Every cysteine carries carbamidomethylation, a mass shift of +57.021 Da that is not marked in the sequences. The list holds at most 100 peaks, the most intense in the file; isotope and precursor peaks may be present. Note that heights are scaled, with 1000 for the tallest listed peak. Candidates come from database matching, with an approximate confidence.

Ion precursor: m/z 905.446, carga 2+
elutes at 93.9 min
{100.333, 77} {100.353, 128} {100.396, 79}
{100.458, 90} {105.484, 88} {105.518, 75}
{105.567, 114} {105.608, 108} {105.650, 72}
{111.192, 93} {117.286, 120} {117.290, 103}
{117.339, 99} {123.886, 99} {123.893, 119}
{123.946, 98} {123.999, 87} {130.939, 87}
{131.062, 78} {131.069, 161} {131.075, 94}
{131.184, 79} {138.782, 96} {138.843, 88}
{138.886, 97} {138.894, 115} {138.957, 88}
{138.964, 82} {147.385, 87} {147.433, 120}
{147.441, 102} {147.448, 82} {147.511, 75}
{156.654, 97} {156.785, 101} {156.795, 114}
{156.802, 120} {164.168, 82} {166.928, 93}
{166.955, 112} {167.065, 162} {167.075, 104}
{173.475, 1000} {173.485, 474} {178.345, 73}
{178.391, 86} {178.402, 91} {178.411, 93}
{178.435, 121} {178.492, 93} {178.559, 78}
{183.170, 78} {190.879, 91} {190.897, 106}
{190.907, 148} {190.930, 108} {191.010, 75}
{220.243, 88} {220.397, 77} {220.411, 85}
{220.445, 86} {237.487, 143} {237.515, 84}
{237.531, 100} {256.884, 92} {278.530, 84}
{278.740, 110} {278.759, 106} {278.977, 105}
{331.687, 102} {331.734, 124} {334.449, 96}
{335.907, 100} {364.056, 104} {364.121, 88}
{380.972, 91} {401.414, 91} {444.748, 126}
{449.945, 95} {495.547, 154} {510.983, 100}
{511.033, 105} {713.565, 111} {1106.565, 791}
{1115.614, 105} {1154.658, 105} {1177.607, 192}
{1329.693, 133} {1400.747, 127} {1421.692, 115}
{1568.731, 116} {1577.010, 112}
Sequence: QLFDEAPCYIAVIDR
How sure: fairly high
PTMs: only the fixed ones; Elemental formula: C81H124N20O25S; Calculated mass: 1808.8767 Da; Intensity explained: 11%; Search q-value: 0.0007; Observed mass: 1808.877 Da; Stretches of unproven order: Q1-L2, D4-E5, P7-R15
Peak annotations: y9 at 1106.57, y10 at 1177.61, y13 at 1568.73, y12 at 1421.69

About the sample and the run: The sample was sourced from Nitratidesulfovibrio vulgaris str. Hildenborough. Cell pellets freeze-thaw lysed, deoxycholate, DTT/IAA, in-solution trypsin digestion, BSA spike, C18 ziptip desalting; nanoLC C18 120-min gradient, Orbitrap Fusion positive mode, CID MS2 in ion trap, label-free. Sample conditions: strain: Hildenborough DSM 644; material: whole cell pellet; treatment: no sulfamethoxazole; dose: 0 µM; medium: hydrogen, acetate, sulfate; time: day 31, late stationary phase; extract: tryptic digest of crude extract. Proteins were cut into peptides with trypsin. For these measurements the instrument was Orbitrap Fusion and fragmentation was done by HCD.